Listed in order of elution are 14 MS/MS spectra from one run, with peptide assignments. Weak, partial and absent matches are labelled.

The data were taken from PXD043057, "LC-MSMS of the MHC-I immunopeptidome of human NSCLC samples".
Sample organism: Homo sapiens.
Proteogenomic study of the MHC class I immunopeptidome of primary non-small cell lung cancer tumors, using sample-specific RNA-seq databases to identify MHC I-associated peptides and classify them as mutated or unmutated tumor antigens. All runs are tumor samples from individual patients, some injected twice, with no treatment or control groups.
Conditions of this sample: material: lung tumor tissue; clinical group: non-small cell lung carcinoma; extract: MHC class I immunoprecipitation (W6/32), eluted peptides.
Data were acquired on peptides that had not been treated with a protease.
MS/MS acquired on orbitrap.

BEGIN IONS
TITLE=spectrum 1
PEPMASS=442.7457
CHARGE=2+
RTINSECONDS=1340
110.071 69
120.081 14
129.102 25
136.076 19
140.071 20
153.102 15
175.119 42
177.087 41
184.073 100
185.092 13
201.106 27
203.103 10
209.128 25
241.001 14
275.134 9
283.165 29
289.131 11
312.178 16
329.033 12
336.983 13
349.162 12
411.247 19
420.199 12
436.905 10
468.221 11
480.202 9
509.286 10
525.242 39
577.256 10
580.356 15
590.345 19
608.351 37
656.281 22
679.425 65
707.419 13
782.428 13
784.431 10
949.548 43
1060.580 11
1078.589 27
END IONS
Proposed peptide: unidentified
Observed mass: 883.477 Da

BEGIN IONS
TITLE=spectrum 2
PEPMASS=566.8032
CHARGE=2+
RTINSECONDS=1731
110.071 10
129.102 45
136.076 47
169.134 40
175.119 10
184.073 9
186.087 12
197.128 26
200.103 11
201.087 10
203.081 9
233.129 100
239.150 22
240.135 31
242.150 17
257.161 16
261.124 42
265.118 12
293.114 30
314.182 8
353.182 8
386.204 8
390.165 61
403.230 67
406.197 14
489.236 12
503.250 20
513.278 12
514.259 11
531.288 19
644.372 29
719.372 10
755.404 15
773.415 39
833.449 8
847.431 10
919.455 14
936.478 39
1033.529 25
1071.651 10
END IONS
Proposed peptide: VPYEIQKGQA, probability 99%
Modifications: none
Elemental formula: C51H81N13O16
Observed mass: 1131.592 Da
Marked peaks: {"136.08": "imm Y", "169.13": "a2", "186.09": "GQ internal", "197.13": "b2", "200.10": "y2-H2O", "201.09": "y2-NH3", "233.13": "PY-CO internal", "242.15": "IQ internal", "257.16": "QK internal", "261.12": "PY internal", "265.12": "YE-CO internal", "293.11": "YE internal", "314.18": "QKG internal", "386.20": "y4-NH3", "390.17": "PYE internal", "403.23": "y4", "406.20": "YEI internal", "489.24": "b4", "503.25": "PYEI internal", "513.28": "b9-H2O^2", "514.26": "y5-NH3", "531.29": "y5", "644.37": "y6", "755.40": "y7-H2O", "773.42": "y7", "919.46": "y8-NH3", "936.48": "y8", "1033.53": "y9"}

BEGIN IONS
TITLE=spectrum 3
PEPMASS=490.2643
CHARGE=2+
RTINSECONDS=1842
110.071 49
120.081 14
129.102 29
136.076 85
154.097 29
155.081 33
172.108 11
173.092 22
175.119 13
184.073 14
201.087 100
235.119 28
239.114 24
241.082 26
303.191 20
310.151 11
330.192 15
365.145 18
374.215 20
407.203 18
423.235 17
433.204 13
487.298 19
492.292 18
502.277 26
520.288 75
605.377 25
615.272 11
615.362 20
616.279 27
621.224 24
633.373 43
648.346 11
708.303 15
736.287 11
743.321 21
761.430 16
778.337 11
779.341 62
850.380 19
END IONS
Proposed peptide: LPHTAIQEA, probability 80%
Observed mass: 978.514 Da
Marked peaks: {"110.07": "imm H", "201.09": "y2-H2O", "310.15": "HTA internal", "330.19": "b3-H2O", "407.20": "PHTA internal", "423.24": "HTAI internal", "492.29": "a5", "502.28": "b5-H2O", "520.29": "b5", "605.38": "a6", "615.36": "b6-H2O", "633.37": "b6", "648.35": "PHTAIQ internal", "761.43": "b7"}

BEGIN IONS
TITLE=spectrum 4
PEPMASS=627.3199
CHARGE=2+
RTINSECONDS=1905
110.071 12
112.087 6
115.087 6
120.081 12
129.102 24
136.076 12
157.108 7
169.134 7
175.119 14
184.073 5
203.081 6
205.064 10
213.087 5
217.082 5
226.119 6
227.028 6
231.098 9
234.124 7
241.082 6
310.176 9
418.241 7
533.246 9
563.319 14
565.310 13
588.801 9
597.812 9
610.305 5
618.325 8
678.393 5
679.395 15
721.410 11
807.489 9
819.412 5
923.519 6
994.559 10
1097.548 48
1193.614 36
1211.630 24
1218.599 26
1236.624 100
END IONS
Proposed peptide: no peptide assigned
Observed mass: 1252.625 Da

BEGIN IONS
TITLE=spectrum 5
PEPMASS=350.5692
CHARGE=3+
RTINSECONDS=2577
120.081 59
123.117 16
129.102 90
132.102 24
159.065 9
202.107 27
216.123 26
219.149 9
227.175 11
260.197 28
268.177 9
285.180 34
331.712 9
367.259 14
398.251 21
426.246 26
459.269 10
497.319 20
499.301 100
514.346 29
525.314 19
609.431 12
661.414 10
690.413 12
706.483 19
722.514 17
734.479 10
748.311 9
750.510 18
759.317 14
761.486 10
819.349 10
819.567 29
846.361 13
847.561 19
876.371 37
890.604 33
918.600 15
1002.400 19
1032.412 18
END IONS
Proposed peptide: unassigned
Observed mass: 1048.686 Da

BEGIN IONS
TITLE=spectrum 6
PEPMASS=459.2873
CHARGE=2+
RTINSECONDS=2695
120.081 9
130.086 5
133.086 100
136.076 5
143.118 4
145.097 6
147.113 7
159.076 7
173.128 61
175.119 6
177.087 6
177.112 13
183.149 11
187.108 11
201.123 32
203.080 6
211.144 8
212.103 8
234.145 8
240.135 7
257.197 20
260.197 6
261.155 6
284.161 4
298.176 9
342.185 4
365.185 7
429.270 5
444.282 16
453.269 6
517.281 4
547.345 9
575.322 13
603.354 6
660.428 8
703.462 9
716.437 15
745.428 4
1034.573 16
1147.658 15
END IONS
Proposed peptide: GTVITSVIK, probability 85%
Modifications: none
Elemental formula: C41H76N10O13
Observed mass: 916.560 Da
Marked peaks: {"130.09": "y1-NH3", "147.11": "y1", "159.08": "b2", "240.14": "b3-H2O", "260.20": "y2", "429.27": "y4-NH3", "547.35": "y5", "660.43": "y6"}

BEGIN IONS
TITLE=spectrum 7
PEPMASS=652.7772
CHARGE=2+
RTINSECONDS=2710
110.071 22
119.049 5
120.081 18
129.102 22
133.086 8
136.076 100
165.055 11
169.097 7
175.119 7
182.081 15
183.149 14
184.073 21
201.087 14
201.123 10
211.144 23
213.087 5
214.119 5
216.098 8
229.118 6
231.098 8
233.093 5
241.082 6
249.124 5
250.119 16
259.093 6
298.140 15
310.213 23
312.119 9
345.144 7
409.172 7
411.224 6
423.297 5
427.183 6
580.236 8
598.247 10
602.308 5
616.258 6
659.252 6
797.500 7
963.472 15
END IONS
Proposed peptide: EEAANTMVNYY, probability 90%
Modifications: none
Elemental formula: C56H81N13O21S
Observed mass: 1303.540 Da
Marked peaks: {"136.08": "imm Y", "182.08": "y1", "231.10": "a2", "241.08": "b2-H2O", "259.09": "b2", "312.12": "b3-H2O", "345.14": "y2", "598.25": "b6-H2O", "616.26": "b6"}

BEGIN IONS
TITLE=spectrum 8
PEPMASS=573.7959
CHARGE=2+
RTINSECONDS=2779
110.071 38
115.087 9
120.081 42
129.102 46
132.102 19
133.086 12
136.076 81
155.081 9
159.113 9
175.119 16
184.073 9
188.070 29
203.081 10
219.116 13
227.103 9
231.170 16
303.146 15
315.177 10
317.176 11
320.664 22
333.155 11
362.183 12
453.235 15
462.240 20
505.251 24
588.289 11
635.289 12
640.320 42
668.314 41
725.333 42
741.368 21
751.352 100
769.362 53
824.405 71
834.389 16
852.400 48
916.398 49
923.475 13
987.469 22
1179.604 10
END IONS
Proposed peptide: no confident match
Observed mass: 1145.577 Da

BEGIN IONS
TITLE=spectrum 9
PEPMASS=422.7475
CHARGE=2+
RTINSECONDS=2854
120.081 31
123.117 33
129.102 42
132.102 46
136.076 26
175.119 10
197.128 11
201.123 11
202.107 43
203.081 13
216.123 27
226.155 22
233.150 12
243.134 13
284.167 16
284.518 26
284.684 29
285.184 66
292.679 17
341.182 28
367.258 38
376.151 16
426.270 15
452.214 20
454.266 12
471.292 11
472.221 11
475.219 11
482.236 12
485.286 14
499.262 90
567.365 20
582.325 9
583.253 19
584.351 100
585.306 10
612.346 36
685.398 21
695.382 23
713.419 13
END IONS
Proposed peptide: none found
Observed mass: 843.480 Da

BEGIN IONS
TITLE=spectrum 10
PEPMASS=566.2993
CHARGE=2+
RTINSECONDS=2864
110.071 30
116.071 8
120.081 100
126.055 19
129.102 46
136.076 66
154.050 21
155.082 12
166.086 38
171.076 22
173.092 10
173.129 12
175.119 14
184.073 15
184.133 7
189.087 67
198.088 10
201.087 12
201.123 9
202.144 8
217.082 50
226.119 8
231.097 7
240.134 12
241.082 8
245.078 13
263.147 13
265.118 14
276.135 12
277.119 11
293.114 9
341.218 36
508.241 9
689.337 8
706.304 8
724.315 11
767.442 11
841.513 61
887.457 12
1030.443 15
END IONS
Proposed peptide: unassigned
Observed mass: 1130.584 Da

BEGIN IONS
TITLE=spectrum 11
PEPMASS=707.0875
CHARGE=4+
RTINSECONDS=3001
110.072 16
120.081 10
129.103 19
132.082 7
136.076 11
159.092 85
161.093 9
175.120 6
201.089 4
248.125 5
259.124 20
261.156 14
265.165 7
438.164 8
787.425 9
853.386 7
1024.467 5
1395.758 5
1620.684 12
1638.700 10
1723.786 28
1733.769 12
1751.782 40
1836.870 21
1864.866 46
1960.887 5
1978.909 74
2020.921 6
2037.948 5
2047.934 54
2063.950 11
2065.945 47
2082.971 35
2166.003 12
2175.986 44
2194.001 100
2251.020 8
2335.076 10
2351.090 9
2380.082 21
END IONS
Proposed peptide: none found
Observed mass: 2824.321 Da

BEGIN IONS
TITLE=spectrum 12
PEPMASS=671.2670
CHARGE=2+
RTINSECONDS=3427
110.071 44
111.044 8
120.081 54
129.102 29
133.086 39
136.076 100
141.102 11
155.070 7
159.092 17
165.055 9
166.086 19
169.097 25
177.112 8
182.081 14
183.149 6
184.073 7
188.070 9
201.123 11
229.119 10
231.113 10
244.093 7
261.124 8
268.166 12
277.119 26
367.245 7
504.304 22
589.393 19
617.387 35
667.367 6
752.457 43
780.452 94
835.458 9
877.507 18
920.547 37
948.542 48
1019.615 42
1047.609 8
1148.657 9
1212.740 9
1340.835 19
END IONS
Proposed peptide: none found
Observed mass: 1340.519 Da
Part of the spectrum fits: LPRHIYPAVEF, charge 2, m/z 671.37; its peaks: y1 166.09, b3 367.25, b4 504.30, b5 617.39, b6 780.45, b7 877.51, b8 948.54, b9 1047.61

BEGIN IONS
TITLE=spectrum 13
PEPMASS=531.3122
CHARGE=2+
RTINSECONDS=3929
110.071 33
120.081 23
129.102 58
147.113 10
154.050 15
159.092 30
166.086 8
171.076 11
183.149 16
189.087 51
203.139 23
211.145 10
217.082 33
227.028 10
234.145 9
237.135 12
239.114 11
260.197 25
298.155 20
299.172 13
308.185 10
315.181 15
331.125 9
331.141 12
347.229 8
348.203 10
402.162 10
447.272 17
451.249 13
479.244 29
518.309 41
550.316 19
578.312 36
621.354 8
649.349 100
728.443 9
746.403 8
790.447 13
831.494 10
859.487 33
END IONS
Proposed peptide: MPLHVAPLLA, probability 95%
Modifications: none
Elemental formula: C50H84N12O11S
Observed mass: 1060.610 Da
Marked peaks: {"110.07": "imm H", "203.14": "y2", "348.20": "PLH internal", "447.27": "PLHV internal", "451.25": "a4", "479.24": "b4", "518.31": "PLHVA internal", "550.32": "a5", "578.31": "b5", "621.35": "a6", "649.35": "b6", "746.40": "b7", "831.49": "a8", "859.49": "b8"}

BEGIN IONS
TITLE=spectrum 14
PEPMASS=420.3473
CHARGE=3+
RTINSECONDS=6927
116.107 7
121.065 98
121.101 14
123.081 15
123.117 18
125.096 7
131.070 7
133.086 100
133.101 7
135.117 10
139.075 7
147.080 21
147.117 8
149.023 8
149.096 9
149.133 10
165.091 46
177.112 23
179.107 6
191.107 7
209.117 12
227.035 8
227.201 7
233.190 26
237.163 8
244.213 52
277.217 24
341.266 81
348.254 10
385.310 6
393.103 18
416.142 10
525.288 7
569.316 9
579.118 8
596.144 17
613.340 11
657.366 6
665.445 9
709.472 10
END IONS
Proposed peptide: none found
Observed mass: 1258.020 Da